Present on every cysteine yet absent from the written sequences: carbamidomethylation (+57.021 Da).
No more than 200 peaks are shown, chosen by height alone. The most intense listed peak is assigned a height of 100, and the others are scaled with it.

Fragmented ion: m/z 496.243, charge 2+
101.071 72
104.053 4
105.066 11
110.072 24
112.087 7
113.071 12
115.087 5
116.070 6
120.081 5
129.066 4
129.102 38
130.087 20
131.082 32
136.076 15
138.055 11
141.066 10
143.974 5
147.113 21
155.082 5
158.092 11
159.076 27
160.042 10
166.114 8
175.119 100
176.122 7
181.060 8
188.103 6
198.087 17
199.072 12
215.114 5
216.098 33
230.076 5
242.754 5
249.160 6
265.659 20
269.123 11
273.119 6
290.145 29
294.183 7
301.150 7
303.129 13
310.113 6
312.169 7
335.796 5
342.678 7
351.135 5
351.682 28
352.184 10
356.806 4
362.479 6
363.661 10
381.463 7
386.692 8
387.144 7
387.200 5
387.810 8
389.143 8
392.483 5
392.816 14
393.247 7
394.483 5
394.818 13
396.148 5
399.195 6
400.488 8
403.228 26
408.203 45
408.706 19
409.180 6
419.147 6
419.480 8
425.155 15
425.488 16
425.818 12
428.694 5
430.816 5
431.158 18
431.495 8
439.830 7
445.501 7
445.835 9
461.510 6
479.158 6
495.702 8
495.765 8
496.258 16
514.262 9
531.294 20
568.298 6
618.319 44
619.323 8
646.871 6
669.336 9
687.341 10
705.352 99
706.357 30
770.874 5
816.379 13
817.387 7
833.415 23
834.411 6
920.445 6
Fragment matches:
* 101.071 = Q immonium
* 112.087 = R-NH3 immonium
* 131.082 = a2
* 141.066 = b2-H2O
* 158.092 = y1-NH3
* 159.076 = b2
* 175.119 = y1
* 176.122 = y1 M+1
* 188.103 = int SQ-CO
* 198.087 = int SQ-H2O
* 216.098 = int SQ
* 269.123 = b3-H2O
* 273.119 = y2-NH3
* 290.145 = y2
* 301.150 = y5-NH3 2+
* 303.129 = int SQS
* 403.228 = y3
* 408.203 = y7-H2O 2+
* 408.706 = y7-H2O 2+ M+1
* 514.262 = y4-NH3
* 531.294 = y4
* 618.319 = y5
* 619.323 = y5 M+1
* 687.341 = y6-H2O
* 705.352 = y6
* 706.357 = y6 M+1
* 816.379 = y7-NH3
* 817.387 = y7-NH3 M+1
* 833.415 = y7
* 834.411 = y7 M+1
* 920.445 = y8
Top candidate: ASQSSQLDR
Conf.: 0.99
PTMs: none; Theoretical neutral mass: 990.4730 Da; Share of listed intensity explained: 53%; Bonds covered: 8 of 8; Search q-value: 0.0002; From protein: Uncharacterized protein isoform X1 (LOC106605344, A0A1S3RWS0); Protein's organism: Salmo salar; Residues whose order the peaks leave open: none

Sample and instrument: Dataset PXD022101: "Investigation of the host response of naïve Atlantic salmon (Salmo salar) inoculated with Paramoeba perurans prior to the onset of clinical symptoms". The specimen is from Salmo salar. enzyme=trypsin. The spectra come from Q Exactive, and fragmentation was by HCD.